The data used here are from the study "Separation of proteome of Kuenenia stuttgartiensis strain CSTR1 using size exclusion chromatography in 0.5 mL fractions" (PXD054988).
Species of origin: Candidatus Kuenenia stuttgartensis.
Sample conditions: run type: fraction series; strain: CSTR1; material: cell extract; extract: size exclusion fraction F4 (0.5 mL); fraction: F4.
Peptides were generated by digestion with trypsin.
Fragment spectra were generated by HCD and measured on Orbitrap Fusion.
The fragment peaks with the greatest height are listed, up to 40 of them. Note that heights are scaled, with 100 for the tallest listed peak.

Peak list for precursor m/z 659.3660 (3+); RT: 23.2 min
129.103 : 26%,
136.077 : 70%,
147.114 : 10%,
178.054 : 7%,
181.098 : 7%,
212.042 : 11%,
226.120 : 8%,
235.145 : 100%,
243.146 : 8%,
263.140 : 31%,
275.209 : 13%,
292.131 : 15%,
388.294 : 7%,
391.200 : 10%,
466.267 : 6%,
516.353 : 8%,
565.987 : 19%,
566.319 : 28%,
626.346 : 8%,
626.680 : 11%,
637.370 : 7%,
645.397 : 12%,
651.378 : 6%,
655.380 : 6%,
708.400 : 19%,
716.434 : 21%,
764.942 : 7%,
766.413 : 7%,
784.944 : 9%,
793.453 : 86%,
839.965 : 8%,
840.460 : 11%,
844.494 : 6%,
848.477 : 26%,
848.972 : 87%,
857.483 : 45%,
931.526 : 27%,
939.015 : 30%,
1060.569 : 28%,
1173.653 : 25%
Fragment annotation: y1 +K (147.114) | y2 +K (275.209) | y3 +L (388.294) | y4 +Q (516.353) | y5 +E (645.397) | y6 +A (716.434) | y7 +Q (844.494) | y8 +S (931.526) | y8++ (466.267) | y9 +E (1060.569) | y10 +L (1173.653) | y11++ +K (651.378) | y12++ +N (708.400) | y13++ +I (764.942) | y14++ +G (793.453) | y15++ +Q (857.483) | y16++ +Y (939.015) | y16+++ (626.346) | b2 +VY (263.140) | b3 +Q (391.200) | y1-H2O (129.103) | y14-NH3++ (784.944) | y15-H2O++ (848.477) | y15-NH3++ (848.972) | a2 (235.145) | internal-NK (243.146) | internal-YQ (292.131) | immonium Y (136.077) | y16+++ iso1 (626.680)
Top hit: VYQGINKLESQAEQLKK - 99%
Formula: C87H146N24O28 | Precursor mass error: +1.2 ppm | Backbone bonds with an ion: 16 of 16 | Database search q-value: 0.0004 | Protein: Putative hydroxylamine oxidoreductase hao (hao, Q1Q5N7) | Organism: Kuenenia stuttgartiensis | Observed mass: 1975.076 Da